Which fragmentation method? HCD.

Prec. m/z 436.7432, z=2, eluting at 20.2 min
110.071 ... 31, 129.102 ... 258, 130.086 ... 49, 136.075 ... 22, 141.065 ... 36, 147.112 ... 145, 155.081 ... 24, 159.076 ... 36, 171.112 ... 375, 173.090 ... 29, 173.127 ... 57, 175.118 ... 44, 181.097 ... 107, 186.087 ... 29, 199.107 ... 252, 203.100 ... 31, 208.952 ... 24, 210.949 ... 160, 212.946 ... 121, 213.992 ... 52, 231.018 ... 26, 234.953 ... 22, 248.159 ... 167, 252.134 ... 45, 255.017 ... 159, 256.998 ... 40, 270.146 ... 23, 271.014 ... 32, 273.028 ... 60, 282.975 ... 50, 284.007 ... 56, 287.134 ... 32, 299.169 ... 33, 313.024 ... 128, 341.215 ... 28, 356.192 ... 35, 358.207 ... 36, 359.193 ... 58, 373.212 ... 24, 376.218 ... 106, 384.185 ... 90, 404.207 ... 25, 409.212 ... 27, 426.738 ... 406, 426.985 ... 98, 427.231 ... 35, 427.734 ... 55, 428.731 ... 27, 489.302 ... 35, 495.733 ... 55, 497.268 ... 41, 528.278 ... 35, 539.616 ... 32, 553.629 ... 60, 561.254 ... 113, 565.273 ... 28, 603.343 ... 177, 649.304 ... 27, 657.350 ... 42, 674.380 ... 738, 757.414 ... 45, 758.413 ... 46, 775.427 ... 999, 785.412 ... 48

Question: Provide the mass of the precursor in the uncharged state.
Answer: 871.472 Da, where the mass equals 2 times (m/z − 1.00728).

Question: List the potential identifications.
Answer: PTANLQTK (prob. 99%)

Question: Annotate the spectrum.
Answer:
129.102	y1-H2O
130.086	y1-NH3
147.112	y1
155.081	int(TA-H2O)
171.112	a2
173.090	int(TA)
181.097	b2-H2O
186.087	int(AN)
199.107	b2
248.159	y2
252.134	b3-H2O
270.146	b3
287.134	int(TAN)
299.169	int(ANL)
356.192	a4
358.207	y3-H2O
359.193	y3-NH3
376.218	y3
384.185	b4
427.231	int(ANLQ)
427.734	prec-H2O²⁺
489.302	y4
497.268	b5
603.343	y5
657.350	y6-NH3
674.380	y6
757.414	y7-H2O
775.427	y7

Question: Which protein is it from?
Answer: Importin subunit alpha-4 (KPNA3, O00505), residues 510 to 517.

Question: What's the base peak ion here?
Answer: m/z 775.427 is assigned as y7, that is, the last 7 residues (TANLQTK), charge 1+.

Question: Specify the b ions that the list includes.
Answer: b2, b3, b4 and b5.

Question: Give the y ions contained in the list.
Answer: y1, y2, y3, y4, y5, y6 and y7.